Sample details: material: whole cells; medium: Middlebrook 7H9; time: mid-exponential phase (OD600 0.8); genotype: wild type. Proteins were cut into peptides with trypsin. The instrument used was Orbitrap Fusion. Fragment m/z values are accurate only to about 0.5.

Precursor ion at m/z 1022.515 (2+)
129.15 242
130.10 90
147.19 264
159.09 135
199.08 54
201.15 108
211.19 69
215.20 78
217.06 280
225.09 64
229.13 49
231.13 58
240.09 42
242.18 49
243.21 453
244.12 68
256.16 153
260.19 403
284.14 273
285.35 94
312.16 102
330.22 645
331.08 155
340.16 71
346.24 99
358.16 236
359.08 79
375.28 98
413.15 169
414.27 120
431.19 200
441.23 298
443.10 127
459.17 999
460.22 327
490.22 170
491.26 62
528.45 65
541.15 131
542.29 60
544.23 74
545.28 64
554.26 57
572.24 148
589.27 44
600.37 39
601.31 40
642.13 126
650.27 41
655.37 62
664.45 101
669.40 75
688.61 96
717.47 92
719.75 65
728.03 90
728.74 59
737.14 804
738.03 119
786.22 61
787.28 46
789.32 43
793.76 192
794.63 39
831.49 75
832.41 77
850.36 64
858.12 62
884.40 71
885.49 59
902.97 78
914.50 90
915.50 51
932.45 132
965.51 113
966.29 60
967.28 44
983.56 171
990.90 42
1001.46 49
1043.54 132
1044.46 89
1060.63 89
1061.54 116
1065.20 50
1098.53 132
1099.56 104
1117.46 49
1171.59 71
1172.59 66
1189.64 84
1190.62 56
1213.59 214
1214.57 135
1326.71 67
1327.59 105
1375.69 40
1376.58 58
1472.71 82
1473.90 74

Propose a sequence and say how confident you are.
TDIELPWEQTNKVDDLK
Probability: 99%

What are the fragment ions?
y1-H2O+ 129.15 | y1+ 147.19 | imm. W 159.09 | b2-H2O+ 199.08 | b2+ 217.06 | y2-H2O+ 242.18 | y2-NH3+ 243.21 | y2+ 260.19 | b3-H2O+ 312.16 | b3+ 330.22 | y3-NH3+ 358.16 | y3-NH3+ isotope 359.08 | y3+ 375.28 | a4+ 431.19 | b4-H2O+ 441.23 | b4+ 459.17 | b4+ isotope 460.22 | y4+ 490.22 | y4+ isotope 491.26 | a5+ 544.23 | b5-H2O+ 554.26 | b5+ 572.24 | y5+ 589.27 | b6+ 669.40 | y11++ 688.61 | y6+ 717.47 | y12++ 737.14 | y7+ 831.49 | y8-H2O+ or y15++ 914.50 | y8+ 932.45 | y9-NH3+ 1043.54 | y9-NH3+ isotope 1044.46 | y9+ 1060.63 | y10-H2O+ 1171.59 | y10+ 1189.64 | y10+ isotope 1190.62 | b10+ 1213.59 | b10+ isotope 1214.57 | b11+ 1327.59 | y11+ 1375.69 | y12+ 1472.71 | y12+ isotope 1473.90

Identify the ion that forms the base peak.
m/z 459.17 is identified as b4+, representing the first 4 residues (TDIE), charge 1+.

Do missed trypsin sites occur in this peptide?
1 missed, following K12.